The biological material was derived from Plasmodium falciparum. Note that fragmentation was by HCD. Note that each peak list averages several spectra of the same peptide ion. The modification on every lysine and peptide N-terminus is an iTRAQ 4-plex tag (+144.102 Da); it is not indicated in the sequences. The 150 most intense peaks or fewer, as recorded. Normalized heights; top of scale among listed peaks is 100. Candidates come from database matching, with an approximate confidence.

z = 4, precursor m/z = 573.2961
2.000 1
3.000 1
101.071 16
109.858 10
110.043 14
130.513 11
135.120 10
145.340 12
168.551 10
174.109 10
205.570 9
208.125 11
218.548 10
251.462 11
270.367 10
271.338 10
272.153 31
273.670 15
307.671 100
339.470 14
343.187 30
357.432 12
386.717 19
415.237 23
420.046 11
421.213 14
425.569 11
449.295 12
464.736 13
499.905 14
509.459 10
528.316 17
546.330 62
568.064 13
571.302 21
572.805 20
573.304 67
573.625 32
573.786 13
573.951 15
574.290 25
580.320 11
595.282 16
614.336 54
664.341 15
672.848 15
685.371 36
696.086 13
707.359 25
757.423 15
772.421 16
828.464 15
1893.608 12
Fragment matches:
| m/z | ion |
|---|---|
| 546.330 | y4 |
| 614.336 | b5 |
| 685.371 | b6 |
| 707.359 | y13-H2O^2+ |
| 415.237 | b3 |
| 571.302 | y10-H2O^2+ |
| 528.316 | y4-H2O |
| 772.421 | b7 |
| 101.071 | immonium Q |
| 273.670 | y4^2+ |
| 757.423 | y6-H2O |
| 828.464 | y7-H2O |
| 672.848 | y12^2+ |
| 664.341 | y12-NH3^2+ |
| 449.295 | y3 |
| 580.320 | y10^2+ |
Peptide candidates:
1. AAQQAASSSGQGQQAQTPTGK, 0.90
Formula: C87[13C]6H156N30[15N]2O35
Calculated monoisotopic mass: 2289.1553 Da
Explained intensity: 36%
Cleavages seen: 8 of 20
Order taken from the database: A1-Q3, Q4-A5, G10-Q11, G12-T17, T19-K21